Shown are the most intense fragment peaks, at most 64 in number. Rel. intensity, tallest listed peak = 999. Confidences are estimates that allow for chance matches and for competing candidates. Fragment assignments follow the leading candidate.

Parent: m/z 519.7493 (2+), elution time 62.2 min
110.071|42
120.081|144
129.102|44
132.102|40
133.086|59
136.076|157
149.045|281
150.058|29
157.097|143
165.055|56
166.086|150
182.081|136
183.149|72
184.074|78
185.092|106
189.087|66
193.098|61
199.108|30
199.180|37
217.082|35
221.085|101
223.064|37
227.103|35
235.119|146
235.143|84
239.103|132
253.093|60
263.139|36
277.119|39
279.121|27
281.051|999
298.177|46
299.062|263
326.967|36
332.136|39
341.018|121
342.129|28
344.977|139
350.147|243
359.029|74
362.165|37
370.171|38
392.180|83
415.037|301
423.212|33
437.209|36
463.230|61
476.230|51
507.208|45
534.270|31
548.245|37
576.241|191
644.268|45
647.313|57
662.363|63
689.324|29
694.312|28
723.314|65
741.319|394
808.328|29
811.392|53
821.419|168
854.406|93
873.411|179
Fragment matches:
y1+ +F	166.086
y3+ +PE	392.180
y4+ +D	507.208
y5+ +H	644.268
y6+ +P	741.319
y7+ +I	854.406
y8++ +P	476.230
b2+ +SP	185.092
b3+ +I	298.177
b6+ +PHD	647.313
b8+ +PE	873.411
b8++	437.209
y2-H2O+	277.119
y6-H2O+	723.314
a2+	157.097
int(DPE)	342.129
int(PHD)	350.147
int(IPHD)	463.230
int(PHDPE)	576.241
Imm-H	110.071
Imm-F	120.081
Call: SPIPHDPEF
Reliability: confident
Modified residues: none; Molecular formula: C48H67N11O15; Error: +2.2 ppm; Bond coverage: 7 of 8; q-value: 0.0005; Species: Homo sapiens; Stretches of unproven order: P7-E8

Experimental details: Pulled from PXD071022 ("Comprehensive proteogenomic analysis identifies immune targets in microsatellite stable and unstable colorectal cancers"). Biological source: Homo sapiens. Experimental condition: material: primary tumor tissue (rectum); clinical group: rectum adenocarcinoma; extract: HLA class I peptides (W6/32 immunoprecipitation). There was no protease digestion in this experiment. Acquisition was done on Orbitrap Ascend.